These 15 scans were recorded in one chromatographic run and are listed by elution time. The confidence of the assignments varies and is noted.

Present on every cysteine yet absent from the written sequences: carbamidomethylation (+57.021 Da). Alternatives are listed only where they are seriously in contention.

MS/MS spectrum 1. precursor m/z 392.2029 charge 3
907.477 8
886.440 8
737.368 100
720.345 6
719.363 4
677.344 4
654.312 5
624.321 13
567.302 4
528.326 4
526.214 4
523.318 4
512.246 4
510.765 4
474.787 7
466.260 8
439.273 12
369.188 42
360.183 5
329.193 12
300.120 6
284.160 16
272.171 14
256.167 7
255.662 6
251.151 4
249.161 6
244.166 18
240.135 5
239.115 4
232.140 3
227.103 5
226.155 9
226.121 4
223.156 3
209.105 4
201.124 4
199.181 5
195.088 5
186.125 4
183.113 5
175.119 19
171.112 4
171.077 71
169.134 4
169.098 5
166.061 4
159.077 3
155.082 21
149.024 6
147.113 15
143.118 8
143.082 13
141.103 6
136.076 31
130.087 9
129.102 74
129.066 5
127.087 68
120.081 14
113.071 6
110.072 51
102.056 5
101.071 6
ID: GPP[+15.9949]GLP[+15.9949]GTHGPR 0.75; or something else 0.25
Neutral mass: 1173.587 Da
Annotated peaks:
y1+	175.119
y2+	272.171
y3+	329.193
y5+	567.302
y6+	624.321
y7+	737.368
y7++	369.188
y9+	907.477
y10++	510.765
b2+	155.082
y7-H2O+	719.363
y7-NH3+	720.345
y7-H2O++	360.183
a2+	127.087
a3+	240.135
int(P[+15.9949]G-CO)	143.082
int(GL-CO)	143.118
int(GT)	159.077
int(P[+15.9949]G)	171.077
int(GL)	171.112
int(HG)	195.088
int(TH)	239.115
int(P[+15.9949]GL)	284.160
imm. H	110.072

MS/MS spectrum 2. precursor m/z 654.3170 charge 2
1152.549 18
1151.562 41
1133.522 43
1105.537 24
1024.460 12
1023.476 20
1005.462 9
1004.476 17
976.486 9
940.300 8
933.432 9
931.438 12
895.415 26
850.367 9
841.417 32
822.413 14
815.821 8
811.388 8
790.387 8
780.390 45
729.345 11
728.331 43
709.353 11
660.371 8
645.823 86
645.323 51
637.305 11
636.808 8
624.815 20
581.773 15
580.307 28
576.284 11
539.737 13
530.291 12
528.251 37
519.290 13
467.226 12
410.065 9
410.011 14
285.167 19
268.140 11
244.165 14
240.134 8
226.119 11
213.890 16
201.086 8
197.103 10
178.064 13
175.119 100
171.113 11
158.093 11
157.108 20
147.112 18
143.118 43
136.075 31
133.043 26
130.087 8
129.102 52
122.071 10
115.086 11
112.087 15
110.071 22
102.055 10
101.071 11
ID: GGR[+14.0157]QDAEIYER 0.85; or something else 0.15
Bond coverage: 8 of 10
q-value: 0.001
Neutral mass: 1306.619 Da
Annotated peaks:
y1+	175.119
y3+	467.226
y4+	580.307
y5+	709.353
y6+	780.390
y7+	895.415
y8+	1023.476
b3+	285.167
b5+	528.251
b7+	728.331
b8+	841.417
b9+	1004.476
b10+	1133.522
y1-H2O+	157.108
y1-NH3+	158.093
y8-H2O+	1005.462
b3-NH3+	268.140
a9+	976.486
int(AE)	201.086
imm. Q	101.071
imm. E	102.055
imm. R-NH3	112.087
imm. Y	136.075

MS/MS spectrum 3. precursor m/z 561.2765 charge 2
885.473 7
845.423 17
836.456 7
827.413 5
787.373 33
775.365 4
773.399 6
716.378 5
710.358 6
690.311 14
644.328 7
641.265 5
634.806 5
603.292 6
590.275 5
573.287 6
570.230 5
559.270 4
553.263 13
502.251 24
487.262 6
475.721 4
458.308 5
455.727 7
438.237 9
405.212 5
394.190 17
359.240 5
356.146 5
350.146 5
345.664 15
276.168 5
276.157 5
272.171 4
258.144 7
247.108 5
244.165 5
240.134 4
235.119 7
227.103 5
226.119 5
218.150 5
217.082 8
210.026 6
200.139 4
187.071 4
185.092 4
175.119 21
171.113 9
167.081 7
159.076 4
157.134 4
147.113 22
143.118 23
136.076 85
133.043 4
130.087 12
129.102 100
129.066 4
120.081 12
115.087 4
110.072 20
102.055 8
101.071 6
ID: GIYPHDGYAK as its M+1 isotope 0.99
Bond coverage: 7 of 9
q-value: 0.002
Neutral mass: 1120.538 Da (M+1 peak)
Annotated peaks:
y1+	147.113
y2+	218.150
y4+	438.237
y5+	553.263
y6++	345.664
y7+	787.373
y7++	394.190
y8++	475.721
b2+	171.113
y1-H2O+	129.102
y1-NH3+	130.087
y2-H2O+	200.139
a2+	143.118
int(PH)	235.119
int(PHD)	350.146
int(PHDGY)	570.230
int(PHDGYA)	641.265
imm. H	110.072
imm. Y	136.076

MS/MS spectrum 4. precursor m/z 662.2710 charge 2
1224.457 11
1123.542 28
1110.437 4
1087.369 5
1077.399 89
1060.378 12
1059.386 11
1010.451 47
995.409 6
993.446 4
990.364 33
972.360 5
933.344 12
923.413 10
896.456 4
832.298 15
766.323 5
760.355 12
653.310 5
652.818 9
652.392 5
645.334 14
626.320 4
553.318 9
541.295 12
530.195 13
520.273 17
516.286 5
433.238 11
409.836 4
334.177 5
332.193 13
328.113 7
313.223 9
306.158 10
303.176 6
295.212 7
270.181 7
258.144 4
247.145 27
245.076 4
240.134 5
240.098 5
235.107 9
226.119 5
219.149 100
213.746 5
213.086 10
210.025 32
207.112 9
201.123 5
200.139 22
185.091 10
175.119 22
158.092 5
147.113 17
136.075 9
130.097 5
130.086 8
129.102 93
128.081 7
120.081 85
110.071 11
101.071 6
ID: DPDTQDTEDMR as its M+1 isotope 0.30; or something else 0.70
Neutral mass: 1322.527 Da (M+1 peak)
Annotated peaks:
y1+	175.119
y2+	306.158
y8+	995.409
y9+	1110.437
b2+	213.086
b3+	328.113
y1-NH3+	158.092
a2+	185.091
imm. Q	101.071

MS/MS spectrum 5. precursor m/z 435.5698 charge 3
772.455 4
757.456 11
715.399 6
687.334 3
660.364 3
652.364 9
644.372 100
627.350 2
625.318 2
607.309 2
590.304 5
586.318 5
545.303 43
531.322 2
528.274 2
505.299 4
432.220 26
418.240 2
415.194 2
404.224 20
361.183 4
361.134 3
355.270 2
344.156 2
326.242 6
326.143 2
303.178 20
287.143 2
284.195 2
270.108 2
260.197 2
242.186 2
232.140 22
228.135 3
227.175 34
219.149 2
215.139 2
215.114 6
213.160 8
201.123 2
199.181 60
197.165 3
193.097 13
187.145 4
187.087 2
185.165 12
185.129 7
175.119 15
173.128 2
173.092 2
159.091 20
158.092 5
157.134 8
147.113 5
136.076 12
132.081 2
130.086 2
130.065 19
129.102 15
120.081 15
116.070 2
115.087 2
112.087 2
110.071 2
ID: KLLSTGN[+0.9840]WTAGR 0.95
Bond coverage: 7 of 11
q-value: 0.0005
Neutral mass: 1303.688 Da
Annotated peaks:
y1+	175.119
y2+	232.140
y3+	303.178
y4+	404.224
y5+	590.304
b2+	242.186
b3+	355.270
b7+	715.399
y1-NH3+	158.092
y2-NH3+	215.114
y5-NH3++	287.143
b10-H2O++	528.274
int(STGN[+0.9840])	361.134
imm. R-NH3	112.087
imm. W	159.091

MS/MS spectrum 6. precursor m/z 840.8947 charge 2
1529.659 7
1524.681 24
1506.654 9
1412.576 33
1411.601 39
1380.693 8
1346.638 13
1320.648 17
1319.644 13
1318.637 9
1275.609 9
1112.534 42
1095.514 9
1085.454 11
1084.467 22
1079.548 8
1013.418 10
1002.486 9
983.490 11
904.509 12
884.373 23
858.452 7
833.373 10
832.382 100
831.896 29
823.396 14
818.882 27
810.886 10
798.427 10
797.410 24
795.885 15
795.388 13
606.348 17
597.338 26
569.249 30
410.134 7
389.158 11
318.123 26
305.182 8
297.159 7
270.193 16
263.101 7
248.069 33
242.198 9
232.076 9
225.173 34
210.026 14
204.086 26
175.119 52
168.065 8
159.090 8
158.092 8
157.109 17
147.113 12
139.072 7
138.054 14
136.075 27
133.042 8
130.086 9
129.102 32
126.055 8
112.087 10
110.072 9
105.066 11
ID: no peptide assigned
Neutral mass: 1679.775 Da

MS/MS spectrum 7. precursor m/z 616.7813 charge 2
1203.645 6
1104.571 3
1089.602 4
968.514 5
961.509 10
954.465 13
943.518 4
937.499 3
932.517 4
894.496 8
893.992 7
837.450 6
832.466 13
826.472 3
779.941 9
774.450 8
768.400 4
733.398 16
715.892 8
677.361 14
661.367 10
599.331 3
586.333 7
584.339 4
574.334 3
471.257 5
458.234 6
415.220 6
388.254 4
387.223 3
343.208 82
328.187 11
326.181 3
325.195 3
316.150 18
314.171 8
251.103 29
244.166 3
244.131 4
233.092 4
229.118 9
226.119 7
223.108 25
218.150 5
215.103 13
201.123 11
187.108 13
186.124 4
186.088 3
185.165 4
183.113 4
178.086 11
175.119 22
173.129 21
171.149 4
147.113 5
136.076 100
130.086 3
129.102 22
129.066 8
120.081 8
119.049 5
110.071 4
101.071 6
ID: DYGGYPEYLR 0.45; or something else 0.55
Neutral mass: 1231.548 Da
Annotated peaks:
y1+	175.119
y5+	677.361
y8+	954.465
a2+	251.103
imm. Y	136.076

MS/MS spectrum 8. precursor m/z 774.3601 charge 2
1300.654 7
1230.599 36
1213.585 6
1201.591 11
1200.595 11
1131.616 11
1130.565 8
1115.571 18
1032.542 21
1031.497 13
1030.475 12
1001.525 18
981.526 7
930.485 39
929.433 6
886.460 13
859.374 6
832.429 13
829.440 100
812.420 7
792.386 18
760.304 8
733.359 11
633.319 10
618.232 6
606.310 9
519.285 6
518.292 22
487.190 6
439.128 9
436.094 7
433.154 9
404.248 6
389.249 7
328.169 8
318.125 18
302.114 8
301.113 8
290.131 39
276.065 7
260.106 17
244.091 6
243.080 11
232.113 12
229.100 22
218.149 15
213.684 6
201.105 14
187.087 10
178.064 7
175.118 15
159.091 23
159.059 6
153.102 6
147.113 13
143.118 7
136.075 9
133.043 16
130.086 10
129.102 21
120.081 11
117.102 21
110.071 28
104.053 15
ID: MWDNATPVDETLR 0.99
Bond coverage: 9 of 12
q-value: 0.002
Neutral mass: 1546.706 Da
Cleavage: one end was not made by the enzyme
Annotated peaks:
y1+	175.118
y3+	389.249
y4+	518.292
y5+	633.319
y7+	829.440
y8+	930.485
y9+	1001.525
y10+	1115.571
y11+	1230.599
b2+	318.125
b3+	433.154
b5+	618.232
y7-NH3+	812.420
a2+	290.131
int(DNA)	301.113
int(WD)	302.114
int(WDNA)	487.190
imm. M	104.053
imm. W	159.091

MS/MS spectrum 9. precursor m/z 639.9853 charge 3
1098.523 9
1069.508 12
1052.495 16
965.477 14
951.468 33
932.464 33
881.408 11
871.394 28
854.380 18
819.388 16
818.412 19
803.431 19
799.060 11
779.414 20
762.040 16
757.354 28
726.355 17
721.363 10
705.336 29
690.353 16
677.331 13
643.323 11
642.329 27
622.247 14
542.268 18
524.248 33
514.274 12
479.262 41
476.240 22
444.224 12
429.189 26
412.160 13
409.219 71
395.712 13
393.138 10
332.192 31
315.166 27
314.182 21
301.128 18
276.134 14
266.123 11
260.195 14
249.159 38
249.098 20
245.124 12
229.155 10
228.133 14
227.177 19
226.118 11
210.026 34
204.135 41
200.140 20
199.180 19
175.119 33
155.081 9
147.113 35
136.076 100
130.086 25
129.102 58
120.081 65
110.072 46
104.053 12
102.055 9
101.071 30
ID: IYQHYLNLNDYFQGK as its M+2 isotope 0.99
Bond coverage: 11 of 14
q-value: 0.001
Neutral mass: 1916.934 Da (M+2 peak)
Annotated peaks:
y1+	147.113
y2+	204.135
y3+	332.192
y4+	479.262
y5+	642.329
y6+	757.354
y7+	871.394
y9+	1098.523
b4+	542.268
b5+	705.336
b6+	818.412
b7+	932.464
y1-H2O+	129.102
y1-NH3+	130.086
y3-H2O+	314.182
y3-NH3+	315.166
b8-H2O++	514.274
a2+	249.159
int(LN-CO)	200.140
int(LN)	228.133
int(QH)	266.123
int(FQ)	276.134
int(HY)	301.128
int(NDY)	393.138
int(YQH)	429.189
imm. Q	101.071
imm. H	110.072
imm. F	120.081
imm. Y	136.076

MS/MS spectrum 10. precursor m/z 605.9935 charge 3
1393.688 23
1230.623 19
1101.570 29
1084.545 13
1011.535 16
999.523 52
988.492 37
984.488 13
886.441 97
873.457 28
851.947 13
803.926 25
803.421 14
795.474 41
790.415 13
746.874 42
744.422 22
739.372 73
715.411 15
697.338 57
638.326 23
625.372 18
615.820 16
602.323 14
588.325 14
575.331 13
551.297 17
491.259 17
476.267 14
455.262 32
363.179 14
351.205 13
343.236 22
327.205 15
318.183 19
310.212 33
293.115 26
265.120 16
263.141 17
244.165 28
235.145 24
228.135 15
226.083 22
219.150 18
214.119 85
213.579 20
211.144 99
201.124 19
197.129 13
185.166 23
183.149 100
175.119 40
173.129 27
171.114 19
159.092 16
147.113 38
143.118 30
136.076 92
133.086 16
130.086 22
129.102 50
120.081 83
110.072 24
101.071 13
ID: IPLVYELDENMRPVK 0.99
Bond coverage: 11 of 14
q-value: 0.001
Neutral mass: 1814.959 Da
Cleavage: one end was not made by the enzyme
Annotated peaks:
y1+	147.113
y3+	343.236
y6+	744.422
y7+	873.457
y8+	988.492
y9+	1101.570
y9++	551.297
y10+	1230.623
y10++	615.820
y11+	1393.688
y11++	697.338
y12++	746.874
y13++	803.421
y14++	851.947
b2+	211.144
b6+	715.411
y1-H2O+	129.102
y1-NH3+	130.086
y9-NH3+	1084.545
a2+	183.149
int(PLV)	310.212
int(PLVYE)	602.323
imm. Y	136.076
y13++ isotope	803.926

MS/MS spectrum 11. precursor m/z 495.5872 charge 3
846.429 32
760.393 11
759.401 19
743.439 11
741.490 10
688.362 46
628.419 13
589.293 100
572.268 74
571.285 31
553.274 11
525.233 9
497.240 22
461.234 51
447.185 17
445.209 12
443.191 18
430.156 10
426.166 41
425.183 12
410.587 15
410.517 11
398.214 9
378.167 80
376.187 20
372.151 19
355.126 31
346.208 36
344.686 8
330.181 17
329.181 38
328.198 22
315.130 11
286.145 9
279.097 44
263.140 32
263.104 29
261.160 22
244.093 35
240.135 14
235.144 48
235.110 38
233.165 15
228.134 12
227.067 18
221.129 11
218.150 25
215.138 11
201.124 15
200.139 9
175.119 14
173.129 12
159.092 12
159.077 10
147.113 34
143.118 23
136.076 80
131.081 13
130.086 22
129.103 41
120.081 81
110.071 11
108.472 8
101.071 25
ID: VYDFLSAVQDQAK as its M+1 isotope 0.99
Bond coverage: 11 of 12
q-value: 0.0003
Neutral mass: 1483.740 Da (M+1 peak)
Annotated peaks:
y1+	147.113
y2+	218.150
y3+	346.208
y4+	461.234
y5+	589.293
y6+	688.362
y6++	344.686
y7+	759.401
y8+	846.429
b2+	263.140
b3+	378.167
b4+	525.233
y1-H2O+	129.103
y1-NH3+	130.086
y2-H2O+	200.139
y2-NH3+	201.124
y3-H2O+	328.198
y3-NH3+	329.181
y5-H2O+	571.285
y5-NH3+	572.268
y5-H2O++	286.145
a2+	235.144
a4+	497.240
int(SA-CO)	131.081
int(SA)	159.077
int(VQ)	228.134
int(FL-CO)	233.165
int(DF-CO)	235.110
int(QD)	244.093
int(FL)	261.160
int(DF)	263.104
int(YD)	279.097
int(DQA)	315.130
int(QDQ)	372.151
int(DFL)	376.187
int(YDF)	426.166
int(QDQA)	443.191
imm. Q	101.071
imm. F	120.081
imm. Y	136.076

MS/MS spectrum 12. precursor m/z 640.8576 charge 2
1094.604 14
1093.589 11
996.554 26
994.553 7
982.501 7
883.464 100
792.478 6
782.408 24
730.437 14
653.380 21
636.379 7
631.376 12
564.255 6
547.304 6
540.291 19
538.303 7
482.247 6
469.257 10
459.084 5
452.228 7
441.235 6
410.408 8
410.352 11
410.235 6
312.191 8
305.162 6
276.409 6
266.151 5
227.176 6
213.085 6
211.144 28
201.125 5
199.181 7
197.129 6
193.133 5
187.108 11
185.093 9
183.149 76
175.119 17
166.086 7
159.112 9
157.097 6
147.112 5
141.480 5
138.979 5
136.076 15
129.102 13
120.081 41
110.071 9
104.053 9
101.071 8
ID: VSPITELAFFR as its M+1 isotope 0.99
Bond coverage: 8 of 10
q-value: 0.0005
Neutral mass: 1279.701 Da (M+1 peak)
Annotated peaks:
y1+	175.119
y3+	469.257
y4+	540.291
y5+	653.380
y6+	782.408
y7+	883.464
y8+	996.554
y9+	1093.589
y9++	547.304
b2+	187.108
y2-NH3+	305.162
y3-NH3+	452.228
y9-H2O++	538.303
b3-H2O+	266.151
a2+	159.112
int(SP-CO)	157.097
int(PI-CO)	183.149
int(SP)	185.093
int(PI)	211.144
int(PIT)	312.191
int(PITE)	441.235
imm. F	120.081

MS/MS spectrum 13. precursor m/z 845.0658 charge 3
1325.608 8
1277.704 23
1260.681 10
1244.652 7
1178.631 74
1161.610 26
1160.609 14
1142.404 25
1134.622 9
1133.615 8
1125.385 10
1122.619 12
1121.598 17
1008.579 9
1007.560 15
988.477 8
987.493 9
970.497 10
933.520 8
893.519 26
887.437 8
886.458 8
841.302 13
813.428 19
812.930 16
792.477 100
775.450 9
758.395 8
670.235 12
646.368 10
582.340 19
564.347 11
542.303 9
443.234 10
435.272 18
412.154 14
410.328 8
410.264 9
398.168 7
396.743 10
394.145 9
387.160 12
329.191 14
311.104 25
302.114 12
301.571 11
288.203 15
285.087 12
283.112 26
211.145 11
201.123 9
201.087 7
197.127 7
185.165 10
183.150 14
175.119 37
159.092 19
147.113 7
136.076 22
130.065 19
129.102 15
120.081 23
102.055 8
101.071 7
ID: M[+15.9949]YTEEGNWDIVGNNTPIFFIR as its M+1 isotope 0.99
Bond coverage: 15 of 20
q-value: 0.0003
Neutral mass: 2532.176 Da (M+1 peak)
Annotated peaks:
y1+	175.119
y2+	288.203
y3+	435.272
y4+	582.340
y6+	792.477
y6++	396.743
y7+	893.519
y8+	1007.560
y9+	1121.598
y10+	1178.631
y11+	1277.704
b2+	311.104
b3+	412.154
b5+	670.235
b7+	841.302
b9+	1142.404
y6-NH3+	775.450
y10-H2O+	1160.609
y10-NH3+	1161.610
y11-NH3+	1260.681
y17-H2O++	987.493
b3-H2O+	394.145
b9-NH3+	1125.385
a2+	283.112
int(PI-CO)	183.150
int(PI)	211.145
int(WD)	302.114
int(GNNT)	387.160
imm. E	102.055
imm. F	120.081
imm. Y	136.076
imm. W	159.092

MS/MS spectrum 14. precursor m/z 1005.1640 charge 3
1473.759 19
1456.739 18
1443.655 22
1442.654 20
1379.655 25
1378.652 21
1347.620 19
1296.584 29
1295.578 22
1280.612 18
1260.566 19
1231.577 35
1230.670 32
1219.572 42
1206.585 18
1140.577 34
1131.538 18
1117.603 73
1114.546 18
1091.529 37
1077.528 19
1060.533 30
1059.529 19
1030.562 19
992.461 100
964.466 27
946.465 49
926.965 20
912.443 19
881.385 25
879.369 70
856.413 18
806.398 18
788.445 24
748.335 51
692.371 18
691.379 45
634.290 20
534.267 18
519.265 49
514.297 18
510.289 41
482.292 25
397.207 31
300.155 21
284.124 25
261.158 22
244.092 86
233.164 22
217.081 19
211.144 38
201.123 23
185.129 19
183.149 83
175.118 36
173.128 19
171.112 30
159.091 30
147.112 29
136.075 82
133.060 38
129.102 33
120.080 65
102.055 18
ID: LGEPIPIEKAEDYIFGM[+15.9949]VLMNDWSAR as its M+3 isotope 0.99
Bond coverage: 13 of 25
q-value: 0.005
Neutral mass: 3012.470 Da (M+3 peak)
Annotated peaks:
y1+	175.118
y4+	519.265
y5+	634.290
y6+	748.335
y7+	879.369
y8+	992.461
y9+	1091.529
y11+	1295.578
y12+	1442.654
b2+	171.112
b3+	300.155
b4+	397.207
b5+	510.289
y11-CH4SO+	1231.577
y12-CH4SO+	1378.652
int(GEP)	284.124
imm. E	102.055
imm. F	120.080
imm. Y	136.075
imm. W	159.091
y11+ isotope	1296.584
y12-CH4SO+ isotope	1379.655
y12+ isotope	1443.655

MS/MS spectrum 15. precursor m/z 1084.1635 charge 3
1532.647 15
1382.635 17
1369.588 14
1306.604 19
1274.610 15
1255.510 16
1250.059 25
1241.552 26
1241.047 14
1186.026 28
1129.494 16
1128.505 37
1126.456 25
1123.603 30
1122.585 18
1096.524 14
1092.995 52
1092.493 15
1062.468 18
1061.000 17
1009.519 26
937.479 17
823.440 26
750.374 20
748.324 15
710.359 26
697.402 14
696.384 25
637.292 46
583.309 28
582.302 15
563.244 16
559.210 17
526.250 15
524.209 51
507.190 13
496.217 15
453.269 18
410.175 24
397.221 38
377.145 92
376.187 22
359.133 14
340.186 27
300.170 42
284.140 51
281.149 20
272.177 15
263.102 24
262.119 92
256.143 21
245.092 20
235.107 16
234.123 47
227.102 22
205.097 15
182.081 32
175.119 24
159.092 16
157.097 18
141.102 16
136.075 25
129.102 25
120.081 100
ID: NFDFLIQDAPELIAEYLEGEQ[+0.9840]DM[+15.9949]SCKR as its M+2 isotope 0.70; or NFDFLIQ[+0.9840]DAPELIAEYLEGEQDM[+15.9949]SCKR as its M+2 isotope 0.20
Neutral mass: 3249.469 Da (M+2 peak)
Annotated peaks for the leading candidate:
y1+	175.119
y11+	1369.588
y12+	1532.647
y18++	1092.995
y19++	1128.505
y20++	1186.026
y21++	1250.059
y22++	1306.604
b2+	262.119
b3+	377.145
b4+	524.209
b5+	637.292
b6+	750.374
y18-CH4SO++	1061.000
y21-H2O++	1241.047
y21-NH3++	1241.552
b2-NH3+	245.092
b3-H2O+	359.133
b4-NH3+	507.190
a2+	234.123
a4+	496.217
int(PE)	227.102
int(FD-CO)	235.107
int(FD)	263.102
int(PEL)	340.186
int(DFL)	376.187
int(PELI)	453.269
imm. F	120.081
imm. Y	136.075

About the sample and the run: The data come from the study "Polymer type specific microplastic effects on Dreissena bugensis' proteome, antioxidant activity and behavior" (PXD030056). Biological source: Dreissena rostriformis bugensis. Experimental condition: material: digestive gland. Proteolysis was carried out with trypsin. For these measurements the instrument was Q Exactive HF-X.